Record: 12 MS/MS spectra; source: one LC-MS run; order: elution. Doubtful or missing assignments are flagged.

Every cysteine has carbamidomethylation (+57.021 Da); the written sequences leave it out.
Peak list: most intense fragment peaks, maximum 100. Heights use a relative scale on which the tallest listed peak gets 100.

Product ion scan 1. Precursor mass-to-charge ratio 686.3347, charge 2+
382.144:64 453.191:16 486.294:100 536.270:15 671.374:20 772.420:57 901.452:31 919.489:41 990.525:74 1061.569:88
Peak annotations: 486.294 y4, 671.374 y6 +GQ, 772.420 y7 +T, 919.489 y8 +F, 990.525 y9 +A, 1061.569 y10 +A, 382.144 b3 +M(ox)YA
Suggested sequence: M(ox)YAAFTGQPLEK (0.99)
Formula: C62H94N14O19S
Calculated mass: 1370.6540 Da
Matched intensity: 88%

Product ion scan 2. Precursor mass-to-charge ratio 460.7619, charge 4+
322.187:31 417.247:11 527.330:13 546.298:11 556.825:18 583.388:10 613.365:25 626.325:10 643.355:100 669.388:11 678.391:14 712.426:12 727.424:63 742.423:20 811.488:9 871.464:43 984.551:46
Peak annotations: 546.298 y4, 643.355 y5 +P, 742.423 y6 +V, 871.464 y7 +E, 984.551 y8 +L, 556.825 y9^2 +K, 613.365 y10^2 +I, 727.424 y12^2 +VE, 626.325 y5-NH3
Suggested sequence: TGDIVEIKLEVPENKR (0.99)
Formula: C80H138N22O27
Calculated mass: 1839.0102 Da
Matched intensity: 75%

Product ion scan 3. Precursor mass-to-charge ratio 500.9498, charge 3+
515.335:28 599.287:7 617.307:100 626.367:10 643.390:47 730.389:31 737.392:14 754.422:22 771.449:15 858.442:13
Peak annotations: 515.335 y4, 643.390 y5 +Q, 771.449 y6 +Q, 617.307 b5, 730.389 b6 +L, 858.442 b7 +Q, 626.367 y5-NH3, 754.422 y6-NH3, 599.287 b5-H2O
Suggested sequence: RPFTDLQQVQLR (0.90)
Formula: C66H109N21O19
Calculated mass: 1499.8209 Da
Matched intensity: 95%

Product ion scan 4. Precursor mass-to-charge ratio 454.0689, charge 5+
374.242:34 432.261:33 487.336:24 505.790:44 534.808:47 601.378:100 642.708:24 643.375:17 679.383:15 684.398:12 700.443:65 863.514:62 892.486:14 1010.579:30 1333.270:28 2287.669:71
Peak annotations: 487.336 y4, 601.378 y5 +N, 700.443 y6 +V, 863.514 y7 +Y, 432.261 y7^2, 1010.579 y8 +F, 505.790 y8^2, 684.398 y11^2 +PLF, 642.708 y16^3
Suggested sequence: IQVSNTKKPLFFYVNLAKR (0.90)
Formula: C107H172N28O26
Calculated mass: 2265.2998 Da
Matched intensity: 64%

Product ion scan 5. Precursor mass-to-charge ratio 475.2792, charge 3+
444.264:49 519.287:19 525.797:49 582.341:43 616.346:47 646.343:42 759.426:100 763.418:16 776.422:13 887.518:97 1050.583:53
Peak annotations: 646.343 y5, 759.426 y6 +I, 887.518 y7 +K, 444.264 y7^2, 1050.583 y8 +Y, 525.797 y8^2, 582.341 y9^2 +I
Suggested sequence: FIIYKIEELQK (0.99)
Formula: C69H110N14O18
Calculated mass: 1422.8123 Da
Matched intensity: 82%

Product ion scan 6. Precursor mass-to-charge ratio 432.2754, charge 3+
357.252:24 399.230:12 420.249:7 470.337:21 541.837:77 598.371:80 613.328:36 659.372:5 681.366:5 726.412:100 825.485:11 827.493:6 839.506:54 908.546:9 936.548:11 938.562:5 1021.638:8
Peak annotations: 357.252 y3 +PIK, 470.337 y4 +L, 827.493 y7 +LED, 541.837 y9^2 +VR, 598.371 y10^2 +L, 825.485 b7, 938.562 b8 +L
Suggested sequence: VLVRLEDLPIK (0.99)
Formula: C60H107N15O16
Calculated mass: 1293.8020 Da
Matched intensity: 48%

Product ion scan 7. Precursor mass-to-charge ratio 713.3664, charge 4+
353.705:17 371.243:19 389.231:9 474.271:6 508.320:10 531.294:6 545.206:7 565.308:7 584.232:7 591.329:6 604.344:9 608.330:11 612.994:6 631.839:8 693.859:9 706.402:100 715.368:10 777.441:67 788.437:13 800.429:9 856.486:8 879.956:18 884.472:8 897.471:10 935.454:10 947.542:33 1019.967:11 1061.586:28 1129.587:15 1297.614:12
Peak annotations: 371.243 y3 +PVR, 706.402 y6 +PTH, 353.705 y6^2, 777.441 y7 +A, 947.542 y9 +GL, 474.271 y9^2, 1061.586 y10 +N, 531.294 y10^2, 591.329 y5-H2O, 693.859 y14-NH3^2, 584.232 b6-H2O
Suggested sequence: EAADQSLEAYKAAVAAAENGLAPTHPVR (0.60)

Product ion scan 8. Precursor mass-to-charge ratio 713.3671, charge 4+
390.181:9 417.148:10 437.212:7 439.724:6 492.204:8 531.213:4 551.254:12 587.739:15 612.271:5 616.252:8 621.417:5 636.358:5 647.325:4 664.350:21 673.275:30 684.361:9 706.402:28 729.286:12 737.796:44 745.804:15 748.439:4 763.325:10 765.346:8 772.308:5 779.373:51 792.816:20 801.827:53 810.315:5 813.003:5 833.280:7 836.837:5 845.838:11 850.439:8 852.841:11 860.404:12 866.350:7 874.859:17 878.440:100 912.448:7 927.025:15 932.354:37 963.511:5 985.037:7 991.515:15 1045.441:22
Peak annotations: no ion series assigned
Suggested sequence: unknown

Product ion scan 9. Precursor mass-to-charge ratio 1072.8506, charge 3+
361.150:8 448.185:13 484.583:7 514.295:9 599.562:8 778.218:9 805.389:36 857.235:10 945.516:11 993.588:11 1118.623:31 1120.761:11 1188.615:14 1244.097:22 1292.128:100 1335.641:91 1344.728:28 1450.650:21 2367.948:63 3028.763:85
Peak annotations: 514.295 y4, 945.516 y8, 1344.728 y12, 1292.128 y24^2, 1335.641 y25^2 +S, 448.185 b4
Suggested sequence: DFQGVSPSSFDGNGNYSIGVKDQGVFPEIR (0.60)

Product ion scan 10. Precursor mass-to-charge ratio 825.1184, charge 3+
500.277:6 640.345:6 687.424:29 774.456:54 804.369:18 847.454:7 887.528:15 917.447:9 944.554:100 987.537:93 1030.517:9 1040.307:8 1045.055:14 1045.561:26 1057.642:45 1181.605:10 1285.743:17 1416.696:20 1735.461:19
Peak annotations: 687.424 y6, 774.456 y7 +S, 887.528 y8 +L, 944.554 y9 +G, 1057.642 y10 +I, 1285.743 y12 +DI, 987.537 y18^2, 1045.055 y19^2 +D, 500.277 b5, 1416.696 b13, 1045.561 y19^2 isotope
Suggested sequence: LSAIDPDGYKQDIIGLSGQTLLR (0.90)
Formula: C109H181N29O36
Calculated mass: 2472.3224 Da
Matched intensity: 83%

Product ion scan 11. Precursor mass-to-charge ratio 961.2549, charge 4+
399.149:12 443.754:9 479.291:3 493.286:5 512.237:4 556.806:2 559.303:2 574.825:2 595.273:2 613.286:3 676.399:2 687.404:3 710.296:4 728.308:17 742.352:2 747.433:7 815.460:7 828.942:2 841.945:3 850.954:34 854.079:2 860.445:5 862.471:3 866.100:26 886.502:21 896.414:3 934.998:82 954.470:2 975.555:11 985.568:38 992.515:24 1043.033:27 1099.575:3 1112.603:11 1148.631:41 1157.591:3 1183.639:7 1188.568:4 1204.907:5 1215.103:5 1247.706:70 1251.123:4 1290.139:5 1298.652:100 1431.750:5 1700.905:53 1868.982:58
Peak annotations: no ion series assigned
Suggested sequence: no peptide assigned
Several fragments fit a peptide of similar m/z: KGSITSIQAVYVPADDLTDPAPATTFAHLDATTVLSR [z=4] - 676.399 y6, 687.404 b7, 747.433 y7, 815.460 b8, 886.502 b9, 985.568 b10, 1112.603 y10, 1148.631 b11, 1183.639 y11, 1247.706 b12, 1431.750 y13, 1700.905 y16, 1868.982 y18

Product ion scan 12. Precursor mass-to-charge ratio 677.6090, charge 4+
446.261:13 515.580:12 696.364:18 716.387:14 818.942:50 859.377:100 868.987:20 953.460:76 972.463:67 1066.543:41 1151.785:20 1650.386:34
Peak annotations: 446.261 y4, 696.364 y6 +YS, 953.460 y9 +GEA, 1066.543 y10 +I, 818.942 y15^2, 859.377 b8, 972.463 b9 +I, 868.987 b16-H2O^2
Suggested sequence: KTDAQADEIVTVEKLIGEAYSAIDK (0.90)
Formula: C118H195N29O43
Calculated mass: 2706.3964 Da
Matched intensity: 83%

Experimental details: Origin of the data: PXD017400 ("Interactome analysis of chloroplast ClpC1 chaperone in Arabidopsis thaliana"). The sample analysed here came from Arabidopsis thaliana. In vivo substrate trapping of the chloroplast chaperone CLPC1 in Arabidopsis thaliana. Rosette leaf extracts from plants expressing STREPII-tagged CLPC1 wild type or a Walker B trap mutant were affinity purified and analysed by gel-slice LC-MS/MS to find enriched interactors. The digestion used trypsin. The data come from Q Exactive.